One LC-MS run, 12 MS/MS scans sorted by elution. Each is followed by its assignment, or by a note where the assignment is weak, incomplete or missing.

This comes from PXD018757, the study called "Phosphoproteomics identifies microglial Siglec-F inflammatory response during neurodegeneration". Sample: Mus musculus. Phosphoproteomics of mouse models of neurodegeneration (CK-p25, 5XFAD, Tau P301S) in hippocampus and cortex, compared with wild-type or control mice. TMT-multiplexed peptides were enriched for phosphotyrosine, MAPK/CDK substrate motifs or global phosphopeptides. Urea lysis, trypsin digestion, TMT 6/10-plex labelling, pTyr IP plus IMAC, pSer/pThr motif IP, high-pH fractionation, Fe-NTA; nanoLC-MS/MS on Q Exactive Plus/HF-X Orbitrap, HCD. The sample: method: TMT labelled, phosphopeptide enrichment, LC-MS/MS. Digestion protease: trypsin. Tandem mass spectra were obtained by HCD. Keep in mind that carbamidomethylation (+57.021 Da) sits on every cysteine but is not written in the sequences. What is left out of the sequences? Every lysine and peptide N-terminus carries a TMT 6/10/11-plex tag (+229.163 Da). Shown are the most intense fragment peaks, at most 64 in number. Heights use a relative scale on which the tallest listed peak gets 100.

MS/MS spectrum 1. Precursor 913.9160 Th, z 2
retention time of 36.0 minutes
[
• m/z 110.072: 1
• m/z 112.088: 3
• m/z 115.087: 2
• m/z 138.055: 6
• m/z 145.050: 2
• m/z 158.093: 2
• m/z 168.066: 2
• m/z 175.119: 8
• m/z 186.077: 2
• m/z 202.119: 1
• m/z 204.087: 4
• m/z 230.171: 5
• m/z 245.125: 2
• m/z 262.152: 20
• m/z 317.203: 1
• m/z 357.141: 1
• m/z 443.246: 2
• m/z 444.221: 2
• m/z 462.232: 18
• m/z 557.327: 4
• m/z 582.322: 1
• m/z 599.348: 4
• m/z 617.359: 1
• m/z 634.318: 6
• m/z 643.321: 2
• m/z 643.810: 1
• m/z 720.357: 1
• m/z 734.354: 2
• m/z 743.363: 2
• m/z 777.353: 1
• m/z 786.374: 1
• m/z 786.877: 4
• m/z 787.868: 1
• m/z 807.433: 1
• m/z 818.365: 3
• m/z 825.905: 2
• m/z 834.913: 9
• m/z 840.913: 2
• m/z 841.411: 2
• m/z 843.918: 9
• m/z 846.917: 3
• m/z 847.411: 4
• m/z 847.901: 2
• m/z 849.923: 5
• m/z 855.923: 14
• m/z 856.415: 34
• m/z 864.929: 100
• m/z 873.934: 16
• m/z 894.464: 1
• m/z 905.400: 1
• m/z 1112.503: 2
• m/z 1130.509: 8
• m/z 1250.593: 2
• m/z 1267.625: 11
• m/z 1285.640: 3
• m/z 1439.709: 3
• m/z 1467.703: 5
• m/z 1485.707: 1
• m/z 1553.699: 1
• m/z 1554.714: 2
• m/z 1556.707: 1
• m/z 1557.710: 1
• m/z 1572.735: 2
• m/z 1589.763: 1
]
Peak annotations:
mz,ion
175.119,y1
262.152,y2
462.232,y4
818.365,y8
905.400,y9
1130.509,y11
643.810,y12^2
317.203,b1
158.093,y1-NH3
245.125,y2-NH3
444.221,y4-H2O
1112.503,y11-H2O
443.246,b3-H3PO4
599.348,b4-H3PO4
777.353,b5-NH3
1267.625,b11-H3PO4
634.318,b11-H3PO4^2
1467.703,b13-H3PO4
734.354,b13-H3PO4^2
864.929,parent-H3PO4^2
357.141,internal PSGD
112.088,Imm-R-NH3
230.171,whole tag
Top candidate: SGS[Phospho]RPQSPSGDAESR (good)
From protein: Kelch repeat and BTB domain-containing protein 11 (Kbtbd11, Q8BNW9)
Protein's organism: Mus musculus
Precursor neutral mass: 1825.817 Da

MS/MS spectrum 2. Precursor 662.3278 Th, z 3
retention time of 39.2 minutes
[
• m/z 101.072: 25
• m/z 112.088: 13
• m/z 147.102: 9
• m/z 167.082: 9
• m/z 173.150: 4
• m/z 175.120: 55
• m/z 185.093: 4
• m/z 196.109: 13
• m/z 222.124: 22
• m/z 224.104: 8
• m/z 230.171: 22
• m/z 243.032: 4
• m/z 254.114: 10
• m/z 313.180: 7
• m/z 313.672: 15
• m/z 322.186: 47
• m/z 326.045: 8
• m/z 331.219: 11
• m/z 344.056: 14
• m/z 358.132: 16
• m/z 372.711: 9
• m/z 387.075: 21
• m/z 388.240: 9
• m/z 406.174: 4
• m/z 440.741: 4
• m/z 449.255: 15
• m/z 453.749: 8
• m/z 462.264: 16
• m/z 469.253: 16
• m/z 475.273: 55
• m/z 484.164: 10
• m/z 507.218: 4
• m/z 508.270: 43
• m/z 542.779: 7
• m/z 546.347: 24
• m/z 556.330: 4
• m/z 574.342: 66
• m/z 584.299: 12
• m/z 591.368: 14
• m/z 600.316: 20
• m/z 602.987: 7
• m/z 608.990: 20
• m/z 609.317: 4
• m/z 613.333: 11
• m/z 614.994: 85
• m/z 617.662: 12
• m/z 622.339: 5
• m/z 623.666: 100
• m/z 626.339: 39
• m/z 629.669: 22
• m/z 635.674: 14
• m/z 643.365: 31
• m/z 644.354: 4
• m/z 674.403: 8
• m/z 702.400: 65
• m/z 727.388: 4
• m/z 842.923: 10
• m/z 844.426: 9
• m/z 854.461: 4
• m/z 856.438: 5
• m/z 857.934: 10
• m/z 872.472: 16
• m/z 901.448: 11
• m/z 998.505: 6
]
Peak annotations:
mz,ion
175.120,y1
643.365,y6
322.186,y6^2
372.711,y7^2
508.270,y10^2
331.219,b1
388.240,b2
475.273,b3
574.342,b4
702.400,b5
626.339,y6-NH3
313.180,y6-H2O^2
313.672,y6-NH3^2
727.388,y7-NH3
901.448,y9-NH3
998.505,y10-NH3
542.779,y11-H3PO4^2
556.330,b4-H2O
872.472,b7-H3PO4
546.347,a4
674.403,a5
629.669,parent-H3PO4^3
167.082,internal PS-H2O
185.093,internal PS
469.253,internal PGTGR
101.072,Imm-Q
112.088,Imm-R-NH3
230.171,whole tag
Top candidate: TGSVQTS[Phospho]PSSTPGTGRR (firm)
From protein: Regulating synaptic membrane exocytosis protein 2 (Rims2, Q9EQZ7)
Protein's organism: Mus musculus
Precursor neutral mass: 1983.962 Da

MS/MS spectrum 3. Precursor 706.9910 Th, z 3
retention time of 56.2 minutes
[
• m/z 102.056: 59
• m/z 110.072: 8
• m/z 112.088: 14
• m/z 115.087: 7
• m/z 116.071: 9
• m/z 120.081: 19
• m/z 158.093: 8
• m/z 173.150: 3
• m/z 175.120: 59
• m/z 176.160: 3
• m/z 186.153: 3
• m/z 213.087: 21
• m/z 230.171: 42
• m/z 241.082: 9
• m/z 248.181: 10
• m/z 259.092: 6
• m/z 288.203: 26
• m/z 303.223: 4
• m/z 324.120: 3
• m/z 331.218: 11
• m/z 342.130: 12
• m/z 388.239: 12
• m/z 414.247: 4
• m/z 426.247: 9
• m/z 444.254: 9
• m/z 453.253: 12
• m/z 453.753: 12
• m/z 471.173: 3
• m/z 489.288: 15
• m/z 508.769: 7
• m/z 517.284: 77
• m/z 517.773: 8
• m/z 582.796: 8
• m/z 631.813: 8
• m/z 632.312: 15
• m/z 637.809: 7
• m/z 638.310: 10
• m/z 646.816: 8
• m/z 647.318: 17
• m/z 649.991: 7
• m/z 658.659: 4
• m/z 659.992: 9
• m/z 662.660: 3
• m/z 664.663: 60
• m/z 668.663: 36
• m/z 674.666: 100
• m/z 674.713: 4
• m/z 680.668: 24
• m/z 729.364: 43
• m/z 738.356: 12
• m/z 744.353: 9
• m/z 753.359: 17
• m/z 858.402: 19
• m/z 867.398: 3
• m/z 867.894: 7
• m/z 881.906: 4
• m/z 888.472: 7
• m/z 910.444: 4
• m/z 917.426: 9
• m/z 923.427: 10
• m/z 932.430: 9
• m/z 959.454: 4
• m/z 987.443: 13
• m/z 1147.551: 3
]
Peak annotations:
mz,ion
175.120,y1
288.203,y2
331.218,b1
388.239,b2
517.284,b3
729.364,b5
858.402,b6
987.443,b7
158.093,y1-NH3
444.254,y4-H3PO4
453.253,y8-H3PO4^2
517.773,y9-H3PO4^2
646.816,y11-H3PO4^2
867.398,b14-H3PO4^2
303.223,a1
489.288,a3
959.454,a7
324.120,internal EPD-H2O
342.130,internal EPD
471.173,internal EPDE
102.056,Imm-E
112.088,Imm-R-NH3
120.081,Imm-F
230.171,whole tag
453.753,y8-H3PO4^2 iso1
Top candidate: TGEPDEEEGTFRSS[Phospho]IR (fair) or TGEPDEEEGTFRS[Phospho]SIR (speculative) or TGEPDEEEGT[Phospho]FRSSIR (speculative)
From protein: Phospholemman (Fxyd1, Q9Z239)
Protein's organism: Mus musculus
Precursor neutral mass: 2117.951 Da

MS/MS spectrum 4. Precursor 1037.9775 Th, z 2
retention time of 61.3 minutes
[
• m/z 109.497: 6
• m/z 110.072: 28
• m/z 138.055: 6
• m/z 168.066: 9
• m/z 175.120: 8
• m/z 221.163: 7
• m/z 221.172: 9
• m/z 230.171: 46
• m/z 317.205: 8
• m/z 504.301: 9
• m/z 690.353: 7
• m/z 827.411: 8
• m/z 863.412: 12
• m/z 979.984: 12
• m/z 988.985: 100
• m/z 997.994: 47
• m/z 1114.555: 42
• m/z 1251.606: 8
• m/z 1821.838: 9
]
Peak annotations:
mz,ion
175.120,y1
690.353,y8
827.411,y9
1114.555,y12
317.205,b1
863.412,b6-H3PO4
988.985,parent-H3PO4^2
110.072,Imm-H
230.171,whole tag
Top candidate: SS[Phospho]QSFDSSLHGAGSGVSR (tentative) or SSQS[Phospho]FDSSLHGAGSGVSR (speculative) or S[Phospho]SQSFDSSLHGAGSGVSR (speculative)
From protein: SLAIN motif-containing protein 1 (Slain1, Q68FF7)
Protein's organism: Mus musculus
Precursor neutral mass: 2073.940 Da

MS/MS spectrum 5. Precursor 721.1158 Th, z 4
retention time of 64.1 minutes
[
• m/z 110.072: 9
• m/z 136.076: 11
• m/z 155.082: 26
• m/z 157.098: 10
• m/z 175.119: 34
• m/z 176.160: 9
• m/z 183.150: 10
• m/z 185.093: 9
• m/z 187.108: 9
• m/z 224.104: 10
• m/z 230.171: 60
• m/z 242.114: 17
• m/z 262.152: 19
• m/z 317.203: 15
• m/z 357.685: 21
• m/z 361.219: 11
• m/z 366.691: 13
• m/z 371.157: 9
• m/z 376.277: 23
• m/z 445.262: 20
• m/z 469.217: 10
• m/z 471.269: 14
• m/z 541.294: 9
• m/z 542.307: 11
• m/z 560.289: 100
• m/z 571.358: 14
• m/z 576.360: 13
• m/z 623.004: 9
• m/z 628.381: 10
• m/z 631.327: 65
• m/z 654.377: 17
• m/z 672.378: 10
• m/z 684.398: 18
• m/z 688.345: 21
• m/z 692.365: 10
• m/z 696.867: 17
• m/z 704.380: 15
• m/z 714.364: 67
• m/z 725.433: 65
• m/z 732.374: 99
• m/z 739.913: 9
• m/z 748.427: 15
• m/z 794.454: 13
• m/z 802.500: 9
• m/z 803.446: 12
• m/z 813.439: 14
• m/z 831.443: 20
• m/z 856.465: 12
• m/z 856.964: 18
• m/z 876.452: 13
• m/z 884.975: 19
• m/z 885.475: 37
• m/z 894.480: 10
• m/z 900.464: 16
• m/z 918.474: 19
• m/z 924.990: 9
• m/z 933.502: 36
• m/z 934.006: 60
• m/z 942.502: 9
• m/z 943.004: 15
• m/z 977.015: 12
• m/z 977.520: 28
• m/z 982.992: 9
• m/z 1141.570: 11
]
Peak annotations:
mz,ion
175.119,y1
262.152,y2
361.219,y3
571.358,y5
628.381,y6
725.433,y7
317.203,b1
445.262,b2
560.289,b3
631.327,b4
732.374,b5
831.443,b6
918.474,b7
794.454,y8-H3PO4
576.360,y9-H3PO4^2
684.398,y11-H3PO4^2
748.427,y12-H3PO4^2
856.465,y14-H3PO4^2
884.975,y15-H3PO4^2
933.502,y16-H3PO4^2
977.015,y17-H3PO4^2
714.364,b5-H2O
813.439,b6-H2O
900.464,b7-H2O
1141.570,b10-H2O
704.380,a5
803.446,a6
155.082,internal PG
157.098,internal SP-CO
185.093,internal SP
187.108,internal VS
224.104,internal SPG-H2O
242.114,internal SPG
371.157,internal PGSE
230.171,whole tag
856.964,y14-H3PO4^2 iso1
885.475,y15-H3PO4^2 iso1
934.006,y16-H3PO4^2 iso1
977.520,y17-H3PO4^2 iso1
Top candidate: SQDATVSPGSEQSEKS[Phospho]PGPIVSR (firm)
From protein: Zinc finger C3HC-type protein 1 (Zc3hc1, Q80YV2)
Protein's organism: Mus musculus
Precursor neutral mass: 2880.434 Da

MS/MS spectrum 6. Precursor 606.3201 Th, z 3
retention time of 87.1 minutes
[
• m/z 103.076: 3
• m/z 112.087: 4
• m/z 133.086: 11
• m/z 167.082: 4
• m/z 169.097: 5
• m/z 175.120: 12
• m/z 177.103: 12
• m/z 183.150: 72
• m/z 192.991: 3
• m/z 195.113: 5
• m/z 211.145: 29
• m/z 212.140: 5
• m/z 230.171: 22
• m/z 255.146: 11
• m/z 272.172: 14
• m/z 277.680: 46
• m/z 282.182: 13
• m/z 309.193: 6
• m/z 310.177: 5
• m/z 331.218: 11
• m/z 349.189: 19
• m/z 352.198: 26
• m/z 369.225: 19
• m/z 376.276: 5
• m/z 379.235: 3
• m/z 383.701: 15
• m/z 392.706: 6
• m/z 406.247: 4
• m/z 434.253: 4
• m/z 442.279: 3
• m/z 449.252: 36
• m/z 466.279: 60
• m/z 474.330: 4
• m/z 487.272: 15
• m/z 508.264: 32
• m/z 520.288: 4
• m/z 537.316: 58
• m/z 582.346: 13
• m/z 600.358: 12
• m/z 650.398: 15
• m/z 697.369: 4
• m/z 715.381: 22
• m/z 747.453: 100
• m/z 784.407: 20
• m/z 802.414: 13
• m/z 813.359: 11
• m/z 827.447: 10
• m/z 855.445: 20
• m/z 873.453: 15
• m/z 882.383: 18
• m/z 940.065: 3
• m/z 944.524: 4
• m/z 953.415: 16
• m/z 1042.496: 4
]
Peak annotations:
mz,ion
175.120,y1
272.172,y2
369.225,y3
466.279,y4
537.316,y5
650.398,y6
747.453,y7
331.218,b1
813.359,b5
255.146,y2-NH3
352.198,y3-NH3
449.252,y4-NH3
520.288,y5-NH3
487.272,b3-H3PO4
600.358,b4-H3PO4
715.381,b5-H3PO4
802.414,b6-H3PO4
882.383,b6-H2O
873.453,b7-H3PO4
953.415,b7-H2O
169.097,internal AP
183.150,internal PI-CO
195.113,internal PP
211.145,internal PI
282.182,internal PIA
379.235,internal PIAP
112.087,Imm-R-NH3
230.171,whole tag
Top candidate: TSS[Phospho]LDSAVPIAPPPR (tentative) or TS[Phospho]SLDSAVPIAPPPR (tentative)
From protein: E3 ubiquitin-protein ligase SH3RF1 (Sh3rf1, Q69ZI1)
Protein's organism: Mus musculus
Precursor neutral mass: 1815.938 Da

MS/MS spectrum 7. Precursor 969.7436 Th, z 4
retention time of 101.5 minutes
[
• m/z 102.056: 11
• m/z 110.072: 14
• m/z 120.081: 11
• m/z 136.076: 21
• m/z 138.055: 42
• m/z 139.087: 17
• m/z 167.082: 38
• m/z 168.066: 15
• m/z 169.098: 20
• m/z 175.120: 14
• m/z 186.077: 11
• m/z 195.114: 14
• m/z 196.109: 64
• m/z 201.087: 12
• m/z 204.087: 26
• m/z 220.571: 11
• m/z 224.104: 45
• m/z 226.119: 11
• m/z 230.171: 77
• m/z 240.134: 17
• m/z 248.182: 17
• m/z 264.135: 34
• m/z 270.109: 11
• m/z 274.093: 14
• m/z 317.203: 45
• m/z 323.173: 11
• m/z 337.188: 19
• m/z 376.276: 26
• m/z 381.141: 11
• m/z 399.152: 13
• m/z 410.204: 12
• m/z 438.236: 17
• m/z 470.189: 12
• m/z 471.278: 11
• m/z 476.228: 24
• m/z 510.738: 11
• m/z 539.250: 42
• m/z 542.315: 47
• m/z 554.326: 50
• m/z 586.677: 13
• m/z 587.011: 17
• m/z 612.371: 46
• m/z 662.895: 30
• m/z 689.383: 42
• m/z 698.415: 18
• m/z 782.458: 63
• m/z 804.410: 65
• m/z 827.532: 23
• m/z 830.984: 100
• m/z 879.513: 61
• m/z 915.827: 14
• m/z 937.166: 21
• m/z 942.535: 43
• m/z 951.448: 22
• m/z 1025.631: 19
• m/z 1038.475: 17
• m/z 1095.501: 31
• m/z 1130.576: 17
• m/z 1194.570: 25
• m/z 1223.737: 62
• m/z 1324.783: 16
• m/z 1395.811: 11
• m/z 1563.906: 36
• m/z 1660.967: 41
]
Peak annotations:
mz,ion
376.276,y1
827.532,y5
1025.631,y7
1223.737,y9
612.371,y9^2
1324.783,y10
662.895,y10^2
1395.811,y11
698.415,y11^2
1563.906,y13
782.458,y13^2
1660.967,y14
830.984,y14^2
554.326,y14^3
879.513,y15^2
586.677,y15^3
317.203,b1
471.278,b3
542.315,b4
689.383,b5
804.410,b6
951.448,b7
1038.475,b8
1095.501,b9
1194.570,b10
942.535,y17-H3PO4^2
1130.576,b10-CH4SO
169.098,internal PA
195.114,internal PP
201.087,internal AE
226.119,internal PGA
240.134,internal PAA
337.188,internal PPAA
438.236,internal PPAAT
102.056,Imm-E
120.081,Imm-F
230.171,whole tag
587.011,y15^3 iso1
Top candidate: SPGAFDM[Oxidation]SGVGGSLAESVGS[Phospho]PPPAATPTPTPPTRK (good)
From protein: Epsin-1 (Epn1, Q80VP1)
Protein's organism: Mus musculus
Precursor neutral mass: 3874.945 Da

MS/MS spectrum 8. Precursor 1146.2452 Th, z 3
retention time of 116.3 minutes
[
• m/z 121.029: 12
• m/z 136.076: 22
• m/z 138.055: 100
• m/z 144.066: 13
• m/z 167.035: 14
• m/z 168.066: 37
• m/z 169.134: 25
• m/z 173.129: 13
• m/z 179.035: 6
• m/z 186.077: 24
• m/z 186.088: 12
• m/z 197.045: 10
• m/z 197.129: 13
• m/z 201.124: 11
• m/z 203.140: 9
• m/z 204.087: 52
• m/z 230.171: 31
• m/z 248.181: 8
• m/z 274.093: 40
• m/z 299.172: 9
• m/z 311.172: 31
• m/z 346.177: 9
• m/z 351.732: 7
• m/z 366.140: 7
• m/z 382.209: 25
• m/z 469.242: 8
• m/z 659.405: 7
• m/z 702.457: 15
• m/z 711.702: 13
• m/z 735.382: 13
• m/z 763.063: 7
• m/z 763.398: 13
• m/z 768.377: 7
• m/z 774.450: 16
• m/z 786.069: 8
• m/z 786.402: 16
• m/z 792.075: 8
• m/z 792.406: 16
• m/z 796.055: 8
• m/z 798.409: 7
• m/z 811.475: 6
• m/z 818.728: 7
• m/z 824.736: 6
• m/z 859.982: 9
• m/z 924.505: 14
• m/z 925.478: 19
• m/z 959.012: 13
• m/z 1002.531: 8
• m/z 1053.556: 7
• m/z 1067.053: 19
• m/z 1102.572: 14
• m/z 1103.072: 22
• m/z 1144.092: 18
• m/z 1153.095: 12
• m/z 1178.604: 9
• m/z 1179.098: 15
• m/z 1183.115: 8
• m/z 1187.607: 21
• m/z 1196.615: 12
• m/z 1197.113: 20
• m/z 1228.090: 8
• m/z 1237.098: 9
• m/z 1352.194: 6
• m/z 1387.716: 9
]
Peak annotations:
mz,ion
203.140,y2
702.457,b2
351.732,b2^2
659.405,b5^2
774.450,b7^2
859.982,b9^2
924.505,b10^2
959.012,b11-H3PO4^2
1002.531,b12-H3PO4^2
1067.053,b13-H3PO4^2
1102.572,b14-H3PO4^2
1153.095,b15-H3PO4^2
1196.615,b16-H3PO4^2
1237.098,b16-NH3^2
136.076,Imm-Y
230.171,whole tag
1103.072,b14-H3PO4^2 iso1
1197.113,b16-H3PO4^2 iso1
Top candidate: KDKEETEGNES[Phospho]SEATSPVNAIYSLA (fair) or KDKEETEGNESS[Phospho]EATSPVNAIYSLA (speculative)
From protein: Neurofascin (Nfasc, Q810U3)
Protein's organism: Mus musculus
Precursor neutral mass: 3435.714 Da

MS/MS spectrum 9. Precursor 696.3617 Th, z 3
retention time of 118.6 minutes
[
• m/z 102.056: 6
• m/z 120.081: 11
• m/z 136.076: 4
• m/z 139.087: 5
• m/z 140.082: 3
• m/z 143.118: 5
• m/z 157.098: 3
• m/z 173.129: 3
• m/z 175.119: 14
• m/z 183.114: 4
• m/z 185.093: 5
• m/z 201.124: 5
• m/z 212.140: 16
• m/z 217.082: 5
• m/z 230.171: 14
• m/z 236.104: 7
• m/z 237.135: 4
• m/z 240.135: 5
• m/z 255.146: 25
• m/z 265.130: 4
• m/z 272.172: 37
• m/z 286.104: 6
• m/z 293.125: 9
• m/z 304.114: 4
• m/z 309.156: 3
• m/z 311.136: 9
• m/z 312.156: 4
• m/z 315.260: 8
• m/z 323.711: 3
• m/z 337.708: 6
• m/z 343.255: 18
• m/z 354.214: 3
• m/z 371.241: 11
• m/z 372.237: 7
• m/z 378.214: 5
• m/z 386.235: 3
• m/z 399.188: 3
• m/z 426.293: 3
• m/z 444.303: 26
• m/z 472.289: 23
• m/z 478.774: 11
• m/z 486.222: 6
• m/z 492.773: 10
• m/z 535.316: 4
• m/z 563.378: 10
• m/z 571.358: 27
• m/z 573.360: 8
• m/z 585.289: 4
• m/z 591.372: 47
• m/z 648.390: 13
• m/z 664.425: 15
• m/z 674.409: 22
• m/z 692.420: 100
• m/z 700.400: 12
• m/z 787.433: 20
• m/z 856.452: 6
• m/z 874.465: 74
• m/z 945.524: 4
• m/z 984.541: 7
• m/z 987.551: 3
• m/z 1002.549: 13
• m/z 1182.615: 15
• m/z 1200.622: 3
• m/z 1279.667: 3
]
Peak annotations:
mz,ion
175.119,y1
272.172,y2
371.241,y3
472.289,y4
571.358,y5
700.400,y6
787.433,y7
874.465,y8
987.551,y9
343.255,b1
444.303,b2
591.372,b3
692.420,b4
255.146,y2-NH3
354.214,y3-NH3
856.452,y8-H2O
1200.622,y12-H3PO4
426.293,b2-H2O
573.360,b3-H2O
674.409,b4-H2O
945.524,b7-H3PO4
1002.549,b8-H3PO4
315.260,a1
563.378,a3
664.425,a4
157.098,internal PS-CO
173.129,internal IS-CO
183.114,internal IS-H2O
185.093,internal PS
201.124,internal IS
217.082,internal SE
286.104,internal SSE-H2O
304.114,internal SSE
102.056,Imm-E
120.081,Imm-F
230.171,whole tag
Top candidate: ITFTPSS[Phospho]GISSEVTVPR (tentative) or ITFTPS[Phospho]SGISSEVTVPR (speculative) or ITFT[Phospho]PSSGISSEVTVPR (speculative)
From protein: Tenascin-R (Tnr, Q8BYI9)
Protein's organism: Mus musculus
Precursor neutral mass: 2086.063 Da

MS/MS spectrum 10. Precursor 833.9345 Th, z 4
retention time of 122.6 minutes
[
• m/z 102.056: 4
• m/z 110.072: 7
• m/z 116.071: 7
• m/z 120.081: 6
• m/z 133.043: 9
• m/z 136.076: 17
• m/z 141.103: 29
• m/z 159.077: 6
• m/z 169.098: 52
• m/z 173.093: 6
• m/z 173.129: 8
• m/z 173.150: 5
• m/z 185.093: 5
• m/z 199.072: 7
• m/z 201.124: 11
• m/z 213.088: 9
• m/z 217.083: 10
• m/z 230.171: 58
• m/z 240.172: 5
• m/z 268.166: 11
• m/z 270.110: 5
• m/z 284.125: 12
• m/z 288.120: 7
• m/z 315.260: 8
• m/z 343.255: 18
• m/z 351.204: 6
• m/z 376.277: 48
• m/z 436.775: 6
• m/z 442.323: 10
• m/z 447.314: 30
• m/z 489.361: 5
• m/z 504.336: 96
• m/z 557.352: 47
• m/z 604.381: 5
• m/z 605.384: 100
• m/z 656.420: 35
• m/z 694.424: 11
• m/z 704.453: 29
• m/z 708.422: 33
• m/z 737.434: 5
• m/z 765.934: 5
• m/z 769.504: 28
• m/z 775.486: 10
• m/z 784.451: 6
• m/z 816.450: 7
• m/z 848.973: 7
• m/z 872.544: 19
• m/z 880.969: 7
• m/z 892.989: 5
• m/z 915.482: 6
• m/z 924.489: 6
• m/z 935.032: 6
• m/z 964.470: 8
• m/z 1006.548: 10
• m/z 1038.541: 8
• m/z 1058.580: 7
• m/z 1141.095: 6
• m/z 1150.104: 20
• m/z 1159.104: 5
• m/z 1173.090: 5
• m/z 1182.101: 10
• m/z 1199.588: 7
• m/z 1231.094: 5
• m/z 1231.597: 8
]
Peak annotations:
mz,ion
376.277,y1
447.314,y2
504.336,y3
605.384,y4
704.453,y5
775.486,y6
872.544,y7
436.775,y7^2
964.470,y22^3
343.255,b1
442.323,b2
557.352,b3
656.420,b4
769.504,b5
1058.580,b7
708.422,b8^2
1231.094,b17^2
816.450,b10-H3PO4^2
880.969,b11-H3PO4^2
924.489,b12-H3PO4^2
1038.541,b14-H3PO4^2
1182.101,b17-H3PO4^2
315.260,a1
141.103,internal PA-CO
159.077,internal TG
169.098,internal PA
173.093,internal TA
173.129,internal SL-CO
185.093,internal DP-CO
199.072,internal ES-H2O
201.124,internal SL
213.088,internal DP
217.083,internal ES
268.166,internal PAV
270.110,internal DTA-H2O
284.125,internal ADP
288.120,internal DTA
102.056,Imm-E
133.043,Imm-C(cam)
230.171,whole tag
1231.597,b17^2 iso1
Top candidate: LVDVICEKM[Oxidation]S[Phospho]ESLDTADPAVTGAK (good)
From protein: Ras-related protein Rab-3A (Rab3a, P63011)
Protein's organism: Mus musculus
Precursor neutral mass: 3331.709 Da

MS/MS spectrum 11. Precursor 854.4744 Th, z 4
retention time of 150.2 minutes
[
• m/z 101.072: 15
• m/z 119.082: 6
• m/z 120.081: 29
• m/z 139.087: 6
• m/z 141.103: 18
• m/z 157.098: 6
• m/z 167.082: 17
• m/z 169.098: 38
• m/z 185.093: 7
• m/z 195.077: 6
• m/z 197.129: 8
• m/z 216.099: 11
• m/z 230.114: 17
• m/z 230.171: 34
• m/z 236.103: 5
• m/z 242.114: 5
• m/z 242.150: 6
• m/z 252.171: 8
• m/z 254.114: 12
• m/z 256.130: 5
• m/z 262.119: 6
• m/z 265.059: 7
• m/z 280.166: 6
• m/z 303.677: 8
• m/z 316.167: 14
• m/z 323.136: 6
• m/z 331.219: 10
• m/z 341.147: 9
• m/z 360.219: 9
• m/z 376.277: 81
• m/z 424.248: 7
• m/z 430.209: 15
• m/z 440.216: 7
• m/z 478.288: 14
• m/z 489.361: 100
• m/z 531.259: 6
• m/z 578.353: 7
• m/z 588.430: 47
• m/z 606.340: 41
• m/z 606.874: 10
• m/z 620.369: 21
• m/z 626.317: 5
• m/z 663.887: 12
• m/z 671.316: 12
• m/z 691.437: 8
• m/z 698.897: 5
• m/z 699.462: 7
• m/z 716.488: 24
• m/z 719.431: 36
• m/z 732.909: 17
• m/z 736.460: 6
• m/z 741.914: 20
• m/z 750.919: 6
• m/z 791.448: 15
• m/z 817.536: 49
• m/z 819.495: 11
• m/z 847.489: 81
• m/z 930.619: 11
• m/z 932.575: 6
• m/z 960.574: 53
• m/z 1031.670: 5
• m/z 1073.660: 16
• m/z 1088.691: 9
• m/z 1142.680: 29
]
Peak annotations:
mz,ion
376.277,y1
489.361,y2
588.430,y3
716.488,y4
817.536,y5
930.619,y6
1031.670,y7
1088.691,y8
331.219,b1
478.288,b2
606.340,b3
719.431,b4
847.489,b5
960.574,b6
1073.660,b7
699.462,y4-NH3
1142.680,b8-H3PO4
578.353,a3
691.437,a4
819.495,a5
932.575,a6
141.103,internal PA-CO
157.098,internal PS-CO
167.082,internal PS-H2O
169.098,internal PA
185.093,internal PS
197.129,internal VP
216.099,internal NT
230.114,internal TQ
242.150,internal QL
262.119,internal FN
265.059,internal S[Phospho]P
316.167,internal PAF
430.209,internal PAFN
531.259,internal PAFNT
101.072,Imm-Q
120.081,Imm-F
230.171,whole tag
Top candidate: TFQLQLLS[Phospho]PSSSVVPAFNTGTITQVIK (firm)
From protein: AP-1 complex subunit gamma-1 (Ap1g1, P22892)
Protein's organism: Mus musculus
Precursor neutral mass: 3413.868 Da

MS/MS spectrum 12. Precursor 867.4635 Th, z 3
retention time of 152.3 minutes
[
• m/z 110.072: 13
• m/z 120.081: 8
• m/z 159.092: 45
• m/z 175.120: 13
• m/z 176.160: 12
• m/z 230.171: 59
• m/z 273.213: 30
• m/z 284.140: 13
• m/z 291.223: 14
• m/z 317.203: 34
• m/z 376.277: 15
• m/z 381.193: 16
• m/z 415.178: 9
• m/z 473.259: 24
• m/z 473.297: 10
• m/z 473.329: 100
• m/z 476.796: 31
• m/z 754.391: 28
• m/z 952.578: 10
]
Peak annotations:
mz,ion
376.277,y1
473.329,y2
952.578,y6
476.796,y6^2
473.259,b2
754.391,b5-H3PO4
284.140,internal PW
381.193,internal PPW
159.092,Imm-W
230.171,whole tag
Top candidate: NEPTT[Phospho]PSWLAEIPPWVPK (tentative) or NEPT[Phospho]TPSWLAEIPPWVPK (speculative) or NEPTTPS[Phospho]WLAEIPPWVPK (speculative)
From protein: Microtubule-associated protein 1A (Map1a, Q9QYR6)
Protein's organism: Mus musculus
Precursor neutral mass: 2599.369 Da